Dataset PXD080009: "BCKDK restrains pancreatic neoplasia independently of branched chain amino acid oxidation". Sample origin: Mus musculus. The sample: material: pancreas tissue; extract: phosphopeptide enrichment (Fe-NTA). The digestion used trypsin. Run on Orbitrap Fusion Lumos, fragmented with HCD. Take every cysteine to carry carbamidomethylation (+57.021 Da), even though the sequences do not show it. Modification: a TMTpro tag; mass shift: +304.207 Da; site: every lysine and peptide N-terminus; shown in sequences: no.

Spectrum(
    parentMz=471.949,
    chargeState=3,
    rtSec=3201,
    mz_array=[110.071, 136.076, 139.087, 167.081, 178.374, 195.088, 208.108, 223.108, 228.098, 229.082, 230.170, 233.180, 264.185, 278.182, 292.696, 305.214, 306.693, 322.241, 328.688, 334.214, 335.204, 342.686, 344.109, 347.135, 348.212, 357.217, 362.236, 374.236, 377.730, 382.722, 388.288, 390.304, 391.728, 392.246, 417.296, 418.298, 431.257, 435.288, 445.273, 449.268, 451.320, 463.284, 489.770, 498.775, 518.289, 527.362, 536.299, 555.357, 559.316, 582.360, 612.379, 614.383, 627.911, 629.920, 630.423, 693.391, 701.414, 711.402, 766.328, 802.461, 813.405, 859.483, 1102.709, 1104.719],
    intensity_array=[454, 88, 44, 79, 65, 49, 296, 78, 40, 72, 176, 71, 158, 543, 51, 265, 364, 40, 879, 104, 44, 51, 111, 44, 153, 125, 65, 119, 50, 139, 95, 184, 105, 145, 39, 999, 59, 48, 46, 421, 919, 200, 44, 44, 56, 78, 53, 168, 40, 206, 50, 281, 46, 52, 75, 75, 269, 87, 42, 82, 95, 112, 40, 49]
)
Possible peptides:
1. LHGTSYK (prob. 99%)
Modified residues: only the fixed ones
Elemental formula: C52[13C]14H106N12[15N]4O17
Share of listed intensity explained: 53%
Protein: Carboxypeptidase A2 (Cpa2, Q504N0)
Protein's organism: Mus musculus
Measured neutral mass: 1412.825 Da
Stretches of unproven order: none
Matched peaks: [(110.07, "H immonium"), (136.08, "Y immonium"), (195.09, "int(HG)"), (278.18, "b2++"), (305.21, "cleaved tag"), (306.69, "b3++"), (348.21, "b4-H2O++"), (357.22, "b4++"), (390.30, "a1"), (391.73, "b5-H2O++"), (418.30, "b1"), (451.32, "y1"), (489.77, "y6-H2O++"), (498.78, "y6++"), (527.36, "a2"), (555.36, "b2"), (612.38, "b3"), (614.38, "y2"), (701.41, "y3"), (802.46, "y4"), (859.48, "y5")]